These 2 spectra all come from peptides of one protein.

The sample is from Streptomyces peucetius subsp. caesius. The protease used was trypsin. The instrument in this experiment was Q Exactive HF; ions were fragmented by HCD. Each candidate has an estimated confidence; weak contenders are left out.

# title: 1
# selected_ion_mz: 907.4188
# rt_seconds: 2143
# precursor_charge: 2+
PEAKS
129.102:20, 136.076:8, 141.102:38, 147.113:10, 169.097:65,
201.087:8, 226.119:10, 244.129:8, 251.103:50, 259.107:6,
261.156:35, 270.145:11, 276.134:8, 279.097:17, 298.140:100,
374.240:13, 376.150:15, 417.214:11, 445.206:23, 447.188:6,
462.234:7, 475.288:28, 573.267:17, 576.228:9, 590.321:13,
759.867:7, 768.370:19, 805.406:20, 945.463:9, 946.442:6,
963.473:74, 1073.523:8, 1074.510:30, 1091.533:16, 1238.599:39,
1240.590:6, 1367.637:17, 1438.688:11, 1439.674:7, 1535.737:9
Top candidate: DYPAEFQGTSQDTLNK [firm]
Assignments: y1-H2O+ at 129.10, Imm-Y at 136.08, internal-PA-CO at 141.10, y1+ at 147.11, internal-PA at 169.10, internal-AE at 201.09, y2-NH3+ at 244.13, a2+ at 251.10, y2+ at 261.16, internal-FQ at 276.13, b2+ at 279.10, internal-PAE at 298.14, y3+ at 374.24, b3+ at 376.15, internal-PAEF at 445.21, b4+ at 447.19, y4+ at 475.29, internal-PAEFQ at 573.27, b5+ at 576.23, y14++ at 768.37, y7+ at 805.41, y9-H2O+ at 945.46, y9-NH3+ at 946.44, y9+ at 963.47, y10-H2O+ at 1073.52, y10-NH3+ at 1074.51, y10+ at 1091.53, y11+ at 1238.60, y12+ at 1367.64, y13+ at 1438.69, y14+ at 1535.74

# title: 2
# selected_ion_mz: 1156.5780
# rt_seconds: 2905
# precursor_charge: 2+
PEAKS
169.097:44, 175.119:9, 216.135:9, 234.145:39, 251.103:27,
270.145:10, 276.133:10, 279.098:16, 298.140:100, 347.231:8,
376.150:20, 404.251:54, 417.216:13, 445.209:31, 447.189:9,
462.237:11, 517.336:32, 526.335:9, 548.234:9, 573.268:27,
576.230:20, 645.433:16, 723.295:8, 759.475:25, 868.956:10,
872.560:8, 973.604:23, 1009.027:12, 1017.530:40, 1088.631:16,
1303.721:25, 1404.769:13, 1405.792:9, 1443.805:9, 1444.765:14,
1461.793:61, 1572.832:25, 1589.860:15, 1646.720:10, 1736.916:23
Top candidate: DYPAEFQGTSQDTLNKLGISK [firm]
Assignments: internal-PA at 169.10, y2-H2O+ at 216.14, y2+ at 234.15, a2+ at 251.10, internal-FQ at 276.13, b2+ at 279.10, internal-PAE at 298.14, y3+ at 347.23, b3+ at 376.15, y4+ at 404.25, internal-PAEF at 445.21, b4+ at 447.19, y5+ at 517.34, a5+ at 548.23, internal-PAEFQ at 573.27, b5+ at 576.23, y6+ at 645.43, b6+ at 723.30, y7+ at 759.48, y16++ at 868.96, y8+ at 872.56, y9+ at 973.60, y19++ at 1017.53, y10+ at 1088.63, y12+ at 1303.72, y13+ at 1404.77, y14-NH3+ at 1444.77, y14+ at 1461.79, y15-NH3+ at 1572.83, y15+ at 1589.86, y16+ at 1736.92

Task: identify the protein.
Multifunctional oxoglutarate decarboxylase/oxoglutarate dehydrogenase thiamine pyrophosphate-binding subunit/dihydrolipoyllysine-residue succinyltransferase subunit (OGH68_24680, A0ABY6IBF5).

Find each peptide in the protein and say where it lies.
DYPAEFQGTSQDTLNK (326-341), DYPAEFQGTSQDTLNKLGISK (326-346).

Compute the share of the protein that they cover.
2% of the protein: 21 of 1261 residues.